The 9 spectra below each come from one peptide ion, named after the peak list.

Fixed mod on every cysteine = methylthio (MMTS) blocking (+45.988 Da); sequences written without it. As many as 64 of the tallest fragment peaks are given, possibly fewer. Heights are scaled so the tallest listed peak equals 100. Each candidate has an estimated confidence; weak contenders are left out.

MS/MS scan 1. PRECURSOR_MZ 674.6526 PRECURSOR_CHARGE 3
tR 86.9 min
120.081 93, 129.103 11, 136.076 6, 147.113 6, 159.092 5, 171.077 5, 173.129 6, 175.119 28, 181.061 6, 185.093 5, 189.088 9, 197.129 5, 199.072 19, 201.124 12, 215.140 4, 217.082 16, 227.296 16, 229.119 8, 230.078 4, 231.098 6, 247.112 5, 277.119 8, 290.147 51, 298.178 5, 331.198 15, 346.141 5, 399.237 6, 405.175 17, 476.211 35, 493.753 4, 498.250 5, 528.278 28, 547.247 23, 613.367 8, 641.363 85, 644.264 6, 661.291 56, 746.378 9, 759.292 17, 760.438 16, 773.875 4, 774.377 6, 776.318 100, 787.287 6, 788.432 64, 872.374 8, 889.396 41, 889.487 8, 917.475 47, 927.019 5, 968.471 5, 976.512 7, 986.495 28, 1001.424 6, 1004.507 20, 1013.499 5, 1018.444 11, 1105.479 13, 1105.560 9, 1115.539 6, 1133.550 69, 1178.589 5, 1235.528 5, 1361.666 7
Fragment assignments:
- y_7, 776.318
- imm. F, 120.081
- b_5, 641.363
- b_9, 1133.550
- b_6, 788.432
- y_6, 661.291
- y_2, 290.147
- b_7, 917.475
- y_8, 889.396
- y_4, 476.211
- b_8-18, 986.495
- y_1, 175.119
- b_4, 528.278
- y_5, 547.247
- b_8, 1004.507
- internal-ES-18, 199.072
- y_3, 405.175
- y_7-17, 759.292
- internal-ES, 217.082
- a_6, 760.438
- y_10, 1105.479
- internal-ID-28, 201.124
- y_9, 1018.444
- a_9, 1105.560
- internal-ES-28, 189.088
- y_8-17, 872.374
- internal-ID, 229.119
- a_5, 613.367
- internal-FE, 277.119
- a_8, 976.512
- b_11, 1361.666
- y_6-17, 644.264
- b_3, 399.237
- b_9-18, 1115.539
- y_9-17, 1001.424
- b_13(2+)+i, 774.377
- b_13(2+), 773.875
- internal-DN, 230.078
- b_8-18(2+), 493.753
Peptide candidates: {"RLEELFESEIDNAADDR": 0.99}

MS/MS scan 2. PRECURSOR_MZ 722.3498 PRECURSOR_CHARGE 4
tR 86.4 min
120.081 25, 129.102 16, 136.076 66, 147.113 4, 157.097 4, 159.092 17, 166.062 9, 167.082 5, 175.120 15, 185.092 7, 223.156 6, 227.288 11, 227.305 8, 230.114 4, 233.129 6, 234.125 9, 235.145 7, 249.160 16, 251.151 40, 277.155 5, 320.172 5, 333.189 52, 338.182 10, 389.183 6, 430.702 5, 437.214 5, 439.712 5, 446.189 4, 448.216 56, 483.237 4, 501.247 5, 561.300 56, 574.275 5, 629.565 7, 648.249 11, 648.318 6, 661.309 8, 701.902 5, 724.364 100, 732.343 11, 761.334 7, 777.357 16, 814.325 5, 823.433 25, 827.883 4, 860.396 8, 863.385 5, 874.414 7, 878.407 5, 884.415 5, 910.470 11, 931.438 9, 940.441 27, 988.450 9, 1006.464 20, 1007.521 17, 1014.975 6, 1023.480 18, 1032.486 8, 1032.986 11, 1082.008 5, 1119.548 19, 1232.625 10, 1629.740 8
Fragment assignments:
- y_6, 724.364
- imm. Y, 136.076
- y_4, 448.216
- y_5, 561.300
- y_3, 333.189
- b_2, 251.151
- b_16(2+), 940.441
- y_7, 823.433
- imm. F, 120.081
- b_8, 1006.464
- b_9, 1119.548
- b_18-18(2+), 1023.480
- y_9, 1007.521
- internal-YL-28, 249.160
- b_6, 777.357
- y_1, 175.120
- b_18(2+)+i, 1032.986
- y_8, 910.470
- b_3, 338.182
- b_10, 1232.625
- b_8-18, 988.450
- b_16-18(2+), 931.438
- b_7-18, 860.396
- b_18(2+), 1032.486
- b_15-17(2+), 874.414
- internal-PS, 185.092
- a_2, 223.156
- b_5, 648.318
- b_6(2+), 389.183
- internal-PS-18, 167.082
- b_7, 878.407
- b_3-18, 320.172
- internal-YL, 277.155
- b_4, 501.247
- b_7-18(2+), 430.702
- y_15(2+), 827.883
- internal-TQ, 230.114
- b_4-18, 483.237
- internal-PS-28, 157.097
- internal-SDKD, 446.189
Peptide candidates: {"LHSYFETQLLSDKDSDPSVYLDGTR": 0.99}

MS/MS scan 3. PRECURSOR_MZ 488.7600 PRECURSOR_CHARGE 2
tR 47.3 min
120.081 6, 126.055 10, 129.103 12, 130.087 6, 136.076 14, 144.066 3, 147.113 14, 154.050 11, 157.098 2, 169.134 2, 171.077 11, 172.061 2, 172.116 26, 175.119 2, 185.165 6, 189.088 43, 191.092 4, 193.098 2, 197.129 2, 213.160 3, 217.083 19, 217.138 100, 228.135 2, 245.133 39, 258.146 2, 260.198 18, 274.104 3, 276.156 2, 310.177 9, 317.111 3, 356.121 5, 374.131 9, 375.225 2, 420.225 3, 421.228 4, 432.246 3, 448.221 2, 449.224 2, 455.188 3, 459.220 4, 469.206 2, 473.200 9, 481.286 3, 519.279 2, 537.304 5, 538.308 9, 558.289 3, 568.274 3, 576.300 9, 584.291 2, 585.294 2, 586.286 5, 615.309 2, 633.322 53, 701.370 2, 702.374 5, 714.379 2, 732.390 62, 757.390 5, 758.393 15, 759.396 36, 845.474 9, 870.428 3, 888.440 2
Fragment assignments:
- a_2, 217.138
- y_8, 732.390
- y_7, 633.322
- b_2, 245.133
- y_2, 260.198
- y_1, 147.113
- y_1-18, 129.103
- y_9, 845.474
- y_6, 576.300
- y_1-17, 130.087
- internal-LV-28, 185.165
- y_6-18, 558.289
- internal-LV, 213.160
- internal-GSGD, 317.111
- y_4, 432.246
- y_5, 519.279
- internal-VG, 157.098
- y_3, 375.225
- y_7-18, 615.309
- b_7-18, 584.291
- y_8-18, 714.379
Peptide candidates: {"MLVGGSGDIK": 0.99}

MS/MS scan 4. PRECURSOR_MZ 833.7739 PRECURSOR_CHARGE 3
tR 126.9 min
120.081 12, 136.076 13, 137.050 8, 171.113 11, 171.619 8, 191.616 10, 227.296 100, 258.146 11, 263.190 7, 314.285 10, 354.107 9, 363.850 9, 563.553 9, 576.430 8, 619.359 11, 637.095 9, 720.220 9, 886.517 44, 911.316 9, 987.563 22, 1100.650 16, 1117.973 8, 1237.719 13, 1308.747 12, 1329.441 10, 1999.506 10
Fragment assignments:
- y_7, 886.517
- y_8, 987.563
- y_9, 1100.650
- imm. Y, 136.076
- y_10, 1237.719
- imm. F, 120.081
- y_11, 1308.747
- b_3, 258.146
- y_10(2+), 619.359
- b_2, 171.113
Peptide candidates: {"LGSFYEFFSLAHLTPPLQYIR": 0.90}

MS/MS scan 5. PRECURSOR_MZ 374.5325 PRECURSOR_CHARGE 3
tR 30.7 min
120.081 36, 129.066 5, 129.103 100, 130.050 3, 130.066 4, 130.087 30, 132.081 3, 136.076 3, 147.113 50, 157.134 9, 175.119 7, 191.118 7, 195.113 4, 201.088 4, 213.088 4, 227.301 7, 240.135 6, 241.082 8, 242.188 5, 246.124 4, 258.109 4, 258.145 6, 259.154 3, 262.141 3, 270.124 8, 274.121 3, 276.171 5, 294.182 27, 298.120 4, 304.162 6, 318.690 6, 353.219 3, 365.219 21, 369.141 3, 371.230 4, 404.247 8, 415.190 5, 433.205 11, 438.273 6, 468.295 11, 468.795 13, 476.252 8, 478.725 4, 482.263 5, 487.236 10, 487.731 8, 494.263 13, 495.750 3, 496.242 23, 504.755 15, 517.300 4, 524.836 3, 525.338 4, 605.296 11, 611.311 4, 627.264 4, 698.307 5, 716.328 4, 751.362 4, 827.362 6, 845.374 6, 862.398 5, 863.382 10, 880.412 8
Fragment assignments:
- y_1-18, 129.103
- y_1, 147.113
- imm. F, 120.081
- y_1-17, 130.087
- y_2, 294.182
- y_8-17(2+), 496.242
- y_3, 365.219
- y_8(2+), 504.755
- y_4, 494.263
- y_5-17, 605.296
- y_7-17, 863.382
- y_4-18, 476.252
- y_7, 880.412
- internal-KE, 258.145
- internal-KE-18, 240.135
- b_4-18, 482.263
- y_7-18, 862.398
- y_2-18, 276.171
- b_2, 242.188
- y_6, 751.362
- b_3, 371.230
- internal-EA, 201.088
- b_5-17, 611.311
- internal-EQ, 258.109
- y_8-18(2+), 495.750
- b_3-18, 353.219
Peptide candidates: {"LKEEQEAFK": 0.99}

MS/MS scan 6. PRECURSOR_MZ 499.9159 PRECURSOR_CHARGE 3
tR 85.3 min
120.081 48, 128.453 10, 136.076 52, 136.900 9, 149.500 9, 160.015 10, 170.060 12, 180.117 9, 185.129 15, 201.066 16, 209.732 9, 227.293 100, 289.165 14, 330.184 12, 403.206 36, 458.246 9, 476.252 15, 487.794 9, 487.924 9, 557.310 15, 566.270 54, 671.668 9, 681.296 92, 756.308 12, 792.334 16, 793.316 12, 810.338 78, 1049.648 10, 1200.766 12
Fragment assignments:
- y_5, 681.296
- y_6, 810.338
- y_4, 566.270
- imm. Y, 136.076
- imm. F, 120.081
- y_3, 403.206
- y_6-18, 792.334
- b_2, 185.129
- b_6-18, 557.310
- y_2, 289.165
- y_6-17, 793.316
Peptide candidates: {"IAVGSFLEDYNNR": 0.99}

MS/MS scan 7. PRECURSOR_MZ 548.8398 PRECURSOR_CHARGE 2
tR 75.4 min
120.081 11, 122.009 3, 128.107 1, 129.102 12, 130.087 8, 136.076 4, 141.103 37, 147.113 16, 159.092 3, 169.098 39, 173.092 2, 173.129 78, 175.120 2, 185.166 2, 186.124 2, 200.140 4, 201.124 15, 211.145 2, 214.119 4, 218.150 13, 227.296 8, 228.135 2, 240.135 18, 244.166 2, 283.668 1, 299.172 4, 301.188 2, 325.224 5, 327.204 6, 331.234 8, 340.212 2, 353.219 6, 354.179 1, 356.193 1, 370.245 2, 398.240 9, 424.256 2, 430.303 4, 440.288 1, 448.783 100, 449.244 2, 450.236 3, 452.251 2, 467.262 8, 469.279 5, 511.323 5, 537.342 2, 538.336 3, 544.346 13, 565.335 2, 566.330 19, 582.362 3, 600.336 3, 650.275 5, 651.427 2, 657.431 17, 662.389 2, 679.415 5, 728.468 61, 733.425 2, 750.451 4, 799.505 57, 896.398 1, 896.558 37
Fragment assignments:
- y_9(2+), 448.783
- a_2, 173.129
- y_7, 728.468
- y_8, 799.505
- internal-PA, 169.098
- internal-PA-28, 141.103
- y_9, 896.558
- internal-PAAINV, 566.330
- internal-PAA, 240.135
- y_6, 657.431
- y_1, 147.113
- b_2, 201.124
- y_2, 218.150
- y_5, 544.346
- y_1-18, 129.102
- internal-AINV, 398.240
- y_3, 331.234
- y_1-17, 130.087
- internal-PAAIN, 467.262
- internal-LPAA, 353.219
- internal-INV, 327.204
- y_2-18, 200.140
- internal-AIN, 299.172
- internal-NV, 214.119
- y_4, 430.303
- internal-IN, 228.135
- internal-LP, 211.145
- internal-NV-28, 186.124
- internal-INVL, 440.288
Peptide candidates: {"SLPAAINVLAK": 0.99}

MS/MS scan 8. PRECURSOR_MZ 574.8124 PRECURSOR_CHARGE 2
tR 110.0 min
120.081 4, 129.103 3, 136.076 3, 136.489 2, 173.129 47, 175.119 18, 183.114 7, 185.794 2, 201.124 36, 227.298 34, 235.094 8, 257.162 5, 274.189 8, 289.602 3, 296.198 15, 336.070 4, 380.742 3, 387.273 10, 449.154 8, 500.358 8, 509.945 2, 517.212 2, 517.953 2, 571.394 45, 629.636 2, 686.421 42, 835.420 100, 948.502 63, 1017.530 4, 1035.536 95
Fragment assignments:
- y_7, 835.420
- y_9, 1035.536
- y_8, 948.502
- a_2, 173.129
- y_5, 571.394
- y_6, 686.421
- b_2, 201.124
- y_1, 175.119
- b_3-18, 296.198
- y_3, 387.273
- y_2, 274.189
- y_4, 500.358
- internal-LCDA, 449.154
- b_2-18, 183.114
- y_2-17, 257.162
- y_9-18, 1017.530
- internal-CDA, 336.070
Peptide candidates: {"ISLCDALIVR": 0.99}

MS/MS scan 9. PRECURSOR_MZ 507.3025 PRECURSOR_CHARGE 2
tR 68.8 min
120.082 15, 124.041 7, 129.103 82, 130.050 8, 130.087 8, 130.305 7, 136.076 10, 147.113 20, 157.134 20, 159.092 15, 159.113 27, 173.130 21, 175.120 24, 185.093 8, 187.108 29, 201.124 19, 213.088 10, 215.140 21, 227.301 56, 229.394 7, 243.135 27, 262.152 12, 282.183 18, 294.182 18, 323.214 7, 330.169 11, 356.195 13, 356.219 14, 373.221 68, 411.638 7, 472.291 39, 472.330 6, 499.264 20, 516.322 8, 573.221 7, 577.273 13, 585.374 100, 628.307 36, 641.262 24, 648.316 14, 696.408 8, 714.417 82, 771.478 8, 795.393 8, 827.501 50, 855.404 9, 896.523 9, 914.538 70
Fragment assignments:
- y_5, 585.374
- y_6, 714.417
- y_8, 914.538
- y_3, 373.221
- y_7, 827.501
- y_4, 472.291
- b_2, 187.108
- internal-LE, 243.135
- a_2, 159.113
- y_1, 175.120
- internal-LE-28, 215.140
- internal-SL-28, 173.130
- internal-SL, 201.124
- b_3-18, 282.183
- internal-LEL, 356.219
- y_3-17, 356.195
- internal-SLE, 330.169
- y_8-18, 896.523
- y_6-18, 696.408
Peptide candidates: {"VSLELVPTR": 0.99}

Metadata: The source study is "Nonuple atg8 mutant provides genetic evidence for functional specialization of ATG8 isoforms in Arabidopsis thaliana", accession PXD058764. Species: Arabidopsis thaliana. Conditions of this sample: strain: Col-0; material: seedlings, 7-day-old; extract: streptavidin pull-down of biotinylated proteins, on-bead trypsin digest. Protease for the digest: trypsin. Run on Orbitrap Exploris 480, fragmented with HCD.